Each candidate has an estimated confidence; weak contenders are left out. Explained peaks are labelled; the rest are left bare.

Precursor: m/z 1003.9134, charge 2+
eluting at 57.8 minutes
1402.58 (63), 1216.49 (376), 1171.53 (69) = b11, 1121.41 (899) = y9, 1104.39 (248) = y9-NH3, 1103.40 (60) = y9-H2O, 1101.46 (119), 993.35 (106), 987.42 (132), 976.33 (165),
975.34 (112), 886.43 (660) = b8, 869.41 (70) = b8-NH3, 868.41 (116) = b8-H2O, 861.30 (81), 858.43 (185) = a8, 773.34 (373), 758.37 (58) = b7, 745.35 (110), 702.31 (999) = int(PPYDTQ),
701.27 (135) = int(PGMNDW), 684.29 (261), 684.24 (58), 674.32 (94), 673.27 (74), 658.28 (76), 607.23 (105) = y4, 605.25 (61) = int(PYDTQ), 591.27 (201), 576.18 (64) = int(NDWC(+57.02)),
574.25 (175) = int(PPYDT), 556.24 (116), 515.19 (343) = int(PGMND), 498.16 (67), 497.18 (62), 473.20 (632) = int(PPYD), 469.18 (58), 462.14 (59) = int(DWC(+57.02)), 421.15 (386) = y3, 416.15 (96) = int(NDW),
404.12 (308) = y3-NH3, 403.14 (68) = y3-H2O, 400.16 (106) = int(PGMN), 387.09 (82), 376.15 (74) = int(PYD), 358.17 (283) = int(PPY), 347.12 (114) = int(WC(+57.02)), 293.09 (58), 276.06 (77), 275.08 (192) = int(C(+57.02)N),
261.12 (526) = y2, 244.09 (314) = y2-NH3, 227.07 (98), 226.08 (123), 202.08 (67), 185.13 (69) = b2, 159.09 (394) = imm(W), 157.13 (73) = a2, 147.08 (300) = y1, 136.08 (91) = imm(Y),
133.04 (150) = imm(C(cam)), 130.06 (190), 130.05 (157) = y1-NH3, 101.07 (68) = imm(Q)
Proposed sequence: AIPPYDTQPGMNDWC(+57.02)NQ
Conf.: 0.99
Competing matches: none close
Bond coverage: 8 of 16; Neutral mass: 2005.812 Da; Specificity: one end was not made by the enzyme; Order not fixed by the main ion series: A1-I2, P3-T7, P9-M11, N12-D13

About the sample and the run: Sample from Actinia fragacea. Experimental condition: extract: SDT buffer protein extract, trypsin digest. The protease here was trypsin. MS2 spectra: HCD, acquired on Q Exactive HF.